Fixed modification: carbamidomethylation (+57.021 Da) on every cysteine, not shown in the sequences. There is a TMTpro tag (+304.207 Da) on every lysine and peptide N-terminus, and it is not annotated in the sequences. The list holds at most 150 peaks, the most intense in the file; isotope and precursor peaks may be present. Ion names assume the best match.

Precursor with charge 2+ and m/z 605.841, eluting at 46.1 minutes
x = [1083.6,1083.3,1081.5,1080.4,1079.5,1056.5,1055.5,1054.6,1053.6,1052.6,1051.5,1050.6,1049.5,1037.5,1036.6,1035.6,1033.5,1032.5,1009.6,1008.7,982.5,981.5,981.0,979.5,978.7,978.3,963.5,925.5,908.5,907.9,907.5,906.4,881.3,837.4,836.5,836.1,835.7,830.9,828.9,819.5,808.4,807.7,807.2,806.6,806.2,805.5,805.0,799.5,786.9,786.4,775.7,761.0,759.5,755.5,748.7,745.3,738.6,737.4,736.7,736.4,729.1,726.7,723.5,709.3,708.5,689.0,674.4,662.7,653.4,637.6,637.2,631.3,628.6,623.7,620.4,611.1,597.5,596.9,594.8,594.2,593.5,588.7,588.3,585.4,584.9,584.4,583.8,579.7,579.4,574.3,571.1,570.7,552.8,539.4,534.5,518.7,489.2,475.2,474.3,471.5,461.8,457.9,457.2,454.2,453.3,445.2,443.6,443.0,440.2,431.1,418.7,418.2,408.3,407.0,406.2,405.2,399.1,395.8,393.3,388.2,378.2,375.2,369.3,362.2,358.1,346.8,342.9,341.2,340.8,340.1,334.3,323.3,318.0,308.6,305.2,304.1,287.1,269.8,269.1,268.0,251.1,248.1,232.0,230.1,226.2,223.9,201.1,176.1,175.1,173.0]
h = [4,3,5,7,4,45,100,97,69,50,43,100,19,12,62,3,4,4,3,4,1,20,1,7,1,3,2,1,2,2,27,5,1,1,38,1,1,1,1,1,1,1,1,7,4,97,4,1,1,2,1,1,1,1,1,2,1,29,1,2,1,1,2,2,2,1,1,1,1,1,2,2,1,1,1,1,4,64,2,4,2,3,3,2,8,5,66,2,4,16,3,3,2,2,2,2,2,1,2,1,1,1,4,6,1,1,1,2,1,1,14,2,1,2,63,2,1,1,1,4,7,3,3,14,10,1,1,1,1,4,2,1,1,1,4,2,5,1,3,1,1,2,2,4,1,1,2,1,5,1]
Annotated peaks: 175.1 y1+ +R, 304.1 y2+ +E, 375.2 y3+ +A, 637.2 y5+ +YV, 805.5 y7+ +PA, 406.2 b1+ +T, 574.3 b3+ +PA, 737.4 b4+ +Y, 836.5 b5+ +V, 907.5 b6+ +A, 1036.6 b7+ +E, 287.1 y2-NH3+, 358.1 y3-NH3+, 457.2 y4-NH3+, 378.2 a1+, 596.9 precursor-H2O++, 837.4 b5+ iso1, 1037.5 b7+ iso1
Peptide: TPAYVAER [0.99]
Modifications: only the fixed ones
Calculated monoisotopic mass: 1209.6678 Da
Backbone bonds with an ion: 6 of 7
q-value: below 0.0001
Observed mass: 1209.667 Da
Order taken from the database: P2-A3

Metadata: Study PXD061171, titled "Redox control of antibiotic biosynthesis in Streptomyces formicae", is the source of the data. Material from Streptomyces formicae was analysed. Sample conditions: material: whole-cell biomass; medium: SFM agar; time: 5 days growth. Peptides were produced with trypsin as the protease. The measurements used Orbitrap Eclipse as the mass spectrometer and CID for fragmentation. Fragment m/z values are accurate only to about 0.5.